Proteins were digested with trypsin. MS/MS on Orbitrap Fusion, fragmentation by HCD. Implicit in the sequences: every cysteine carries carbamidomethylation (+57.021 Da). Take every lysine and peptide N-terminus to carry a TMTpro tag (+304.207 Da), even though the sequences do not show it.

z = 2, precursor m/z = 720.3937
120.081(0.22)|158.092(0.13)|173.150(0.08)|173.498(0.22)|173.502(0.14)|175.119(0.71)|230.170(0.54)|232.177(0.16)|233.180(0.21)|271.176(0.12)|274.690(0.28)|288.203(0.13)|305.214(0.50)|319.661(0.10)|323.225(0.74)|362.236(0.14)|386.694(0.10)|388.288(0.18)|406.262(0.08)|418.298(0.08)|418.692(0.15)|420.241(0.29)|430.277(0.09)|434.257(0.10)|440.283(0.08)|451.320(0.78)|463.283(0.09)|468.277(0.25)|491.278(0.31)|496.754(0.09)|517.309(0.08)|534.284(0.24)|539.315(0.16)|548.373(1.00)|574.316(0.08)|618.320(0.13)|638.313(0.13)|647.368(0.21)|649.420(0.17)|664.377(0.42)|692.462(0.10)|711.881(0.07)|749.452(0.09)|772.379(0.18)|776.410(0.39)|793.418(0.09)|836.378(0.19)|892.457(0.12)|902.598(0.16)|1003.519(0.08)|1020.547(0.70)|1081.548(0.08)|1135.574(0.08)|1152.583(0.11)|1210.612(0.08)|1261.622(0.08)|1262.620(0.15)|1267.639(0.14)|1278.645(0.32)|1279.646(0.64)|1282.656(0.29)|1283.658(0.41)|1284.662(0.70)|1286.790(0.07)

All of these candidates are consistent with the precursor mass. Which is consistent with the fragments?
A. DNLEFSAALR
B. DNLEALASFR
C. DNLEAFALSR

DNLEFSAALR, candidate A. Tally of matched b and y ions: 13 for A, 8 for B and 8 for C.

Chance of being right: 99%
Fragment assignments: immonium F 120.081, y1-NH3 158.092, y1 175.119, y2-NH3 271.176, y2 288.203, whole tag 305.214, b1 420.241, y4 430.277, y5 517.309, b2 534.284, b3 647.368, y6 664.377, prec-NH3++ 711.881, b4 776.410, y7 793.418, y9-NH3 1003.519, y9 1020.547, b7 1081.548, b8 1152.583